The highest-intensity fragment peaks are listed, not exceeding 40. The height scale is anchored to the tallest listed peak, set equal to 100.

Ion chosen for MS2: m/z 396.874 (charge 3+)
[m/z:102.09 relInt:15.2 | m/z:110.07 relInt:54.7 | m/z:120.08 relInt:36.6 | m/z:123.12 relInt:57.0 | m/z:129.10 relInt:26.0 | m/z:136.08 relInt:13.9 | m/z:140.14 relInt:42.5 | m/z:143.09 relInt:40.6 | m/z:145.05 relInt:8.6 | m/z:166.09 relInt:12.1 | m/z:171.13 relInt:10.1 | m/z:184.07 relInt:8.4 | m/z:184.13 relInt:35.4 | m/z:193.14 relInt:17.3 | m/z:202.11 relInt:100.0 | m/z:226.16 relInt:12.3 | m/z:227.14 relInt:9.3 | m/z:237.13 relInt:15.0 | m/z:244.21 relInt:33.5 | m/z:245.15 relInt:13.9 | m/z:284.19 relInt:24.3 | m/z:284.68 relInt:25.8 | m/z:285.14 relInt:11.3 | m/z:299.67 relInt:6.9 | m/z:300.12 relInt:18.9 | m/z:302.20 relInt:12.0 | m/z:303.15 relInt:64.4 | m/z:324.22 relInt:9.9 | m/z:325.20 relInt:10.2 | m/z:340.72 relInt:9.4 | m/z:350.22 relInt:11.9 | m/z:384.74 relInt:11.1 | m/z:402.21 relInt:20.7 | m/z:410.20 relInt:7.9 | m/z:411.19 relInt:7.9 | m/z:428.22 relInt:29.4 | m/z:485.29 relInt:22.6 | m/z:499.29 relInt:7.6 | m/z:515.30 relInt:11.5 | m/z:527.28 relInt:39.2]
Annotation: 166.09: y(1) +F, 303.15: y(2) +H, 402.21: y(3) +V, 515.30: y(4) +L, 226.16: b(2) +KP, 428.22: b(4) +SD, 527.28: b(5) +V, 285.14: y(2)-H2O, 410.20: b(4)-H2O, 411.19: b(4)-NH3, 499.29: a(5), 300.12: int. PSD, 350.22: int. LVH, 110.07: immonium H, 120.08: immonium F
Match: KPSDVM[Oxidation]LVHF
Probability correct: 99%
Backbone bonds with an ion: 7 of 9
Observed mass: 1187.600 Da
Order not shown by the fragments: K1-P2, S3-D4

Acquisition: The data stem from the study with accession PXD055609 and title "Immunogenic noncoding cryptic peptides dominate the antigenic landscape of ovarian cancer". The sample material stems from Homo sapiens. The study asks whether HLA class I presents immunogenic cryptic peptides from noncoding genomic regions in ovarian cancer. HLA-I immunopeptidomics combined with RNA sequencing was applied to five metastatic ovarian tumors, and prioritized cryptic peptides were tested for stimulation of autologous CD8+ T cells. The peptides were measured without protease digestion. The mass spectrometer used was Orbitrap Eclipse, with HCD as the fragmentation method.